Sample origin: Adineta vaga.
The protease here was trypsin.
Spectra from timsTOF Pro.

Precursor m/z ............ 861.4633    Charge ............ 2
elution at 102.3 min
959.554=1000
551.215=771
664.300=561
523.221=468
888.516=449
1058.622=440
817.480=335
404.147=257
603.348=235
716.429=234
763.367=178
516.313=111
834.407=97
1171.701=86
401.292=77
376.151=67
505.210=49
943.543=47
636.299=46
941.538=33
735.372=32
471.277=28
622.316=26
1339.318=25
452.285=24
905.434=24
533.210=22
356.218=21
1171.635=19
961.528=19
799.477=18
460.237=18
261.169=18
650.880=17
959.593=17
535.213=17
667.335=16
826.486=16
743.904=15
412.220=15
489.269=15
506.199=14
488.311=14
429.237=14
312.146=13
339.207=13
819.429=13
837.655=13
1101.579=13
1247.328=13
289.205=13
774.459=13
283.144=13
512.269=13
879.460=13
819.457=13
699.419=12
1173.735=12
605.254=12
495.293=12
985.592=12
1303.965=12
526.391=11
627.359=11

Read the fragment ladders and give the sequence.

The precursor at m/z 861.4633 with charge 2+ has a neutral mass of 1720.912 Da.

From the C-terminus, the y series, with water plus one proton (19.018) as its origin:
y 401.292: +382.274 = an unassigned stretch
y 516.313: +115.021 = D
y 603.348: +87.035 = S
y 716.429: +113.081 = L/I
y 817.480: +101.051 = T
y 888.516: +71.036 = A
y 959.554: +71.038 = A
y 1058.622: +99.068 = V
y 1171.701: +113.079 = L/I
What remains between the final y ion and the whole peptide (MH+)? 550.22 = an unassigned stretch

b ladder, read from the N-terminal end, beginning with a proton (1.007):
b 404.147: +403.140 = an unassigned stretch
b 551.215: +147.068 = F
b 664.300: +113.085 = L/I
b 763.367: +99.067 = V
b 834.407: +71.040 = A
b 905.434: +71.027 = A

Partial sequence: <403.140>FLVAATLSD<382.274>. Mass does not tell L from I, so L stands for either.

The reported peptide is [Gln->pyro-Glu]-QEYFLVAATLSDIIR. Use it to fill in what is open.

- [Gln->pyro-Glu]-QEY: calculated 403.138, observed 403.140
- IIR: calculated 382.269, observed 382.274
Peptide mass: 1720.904 Da (calculated).

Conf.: confident
Fragment ions: a3 (376.151); y3 (401.292); b3 (404.147); int(LSDI) (429.237); y9-H2O++ (471.277); y4 (516.313); a4 (523.221); b4-H2O (533.210); b4 (551.215); y5 (603.348); y12-H2O++ (650.880); b5 (664.300); y6 (716.429); a6 (735.372); b6 (763.367); y7-H2O (799.477); y7 (817.480); b7 (834.407); y8 (888.516); b8 (905.434); y9-H2O (941.538); y9 (959.554); y10 (1058.622); y11 (1171.701)